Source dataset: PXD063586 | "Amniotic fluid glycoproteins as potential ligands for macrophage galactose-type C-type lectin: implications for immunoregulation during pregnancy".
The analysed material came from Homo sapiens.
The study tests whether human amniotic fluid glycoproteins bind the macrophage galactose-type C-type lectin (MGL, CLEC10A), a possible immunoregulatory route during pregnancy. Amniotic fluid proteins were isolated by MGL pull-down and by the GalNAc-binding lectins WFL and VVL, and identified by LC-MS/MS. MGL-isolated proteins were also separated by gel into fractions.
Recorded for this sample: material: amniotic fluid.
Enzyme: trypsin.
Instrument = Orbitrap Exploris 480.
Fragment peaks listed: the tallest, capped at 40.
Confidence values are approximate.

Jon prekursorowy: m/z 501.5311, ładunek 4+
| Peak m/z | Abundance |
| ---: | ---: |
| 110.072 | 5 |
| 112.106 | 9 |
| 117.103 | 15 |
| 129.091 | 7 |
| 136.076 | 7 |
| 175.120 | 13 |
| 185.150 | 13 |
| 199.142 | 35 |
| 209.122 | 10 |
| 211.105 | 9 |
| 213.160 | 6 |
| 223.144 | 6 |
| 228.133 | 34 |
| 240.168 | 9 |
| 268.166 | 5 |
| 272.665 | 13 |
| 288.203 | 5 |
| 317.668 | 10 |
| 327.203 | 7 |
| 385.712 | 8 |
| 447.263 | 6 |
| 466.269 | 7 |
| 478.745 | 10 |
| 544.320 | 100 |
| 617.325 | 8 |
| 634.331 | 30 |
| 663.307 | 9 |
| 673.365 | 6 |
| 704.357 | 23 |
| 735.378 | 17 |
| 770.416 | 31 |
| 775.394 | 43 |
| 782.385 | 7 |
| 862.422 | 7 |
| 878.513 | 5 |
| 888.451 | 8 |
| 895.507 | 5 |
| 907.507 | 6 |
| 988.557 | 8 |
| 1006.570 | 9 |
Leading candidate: VQVLLGAHSLSQPEPSK(cam)R
Estimated confidence: 40%
Lower-ranked matches: something else 60%
Precursor neutral mass: 2002.095 Da
Ions assigned: y4 (544.320), b2 (228.133), y6 (770.416), y4++ (272.665), y1 (175.120), b2-NH3 (211.105), y6++ (385.712), b3 (327.203), internal VL (213.160), y5 (673.365), y3 (447.263), H immonium (110.072)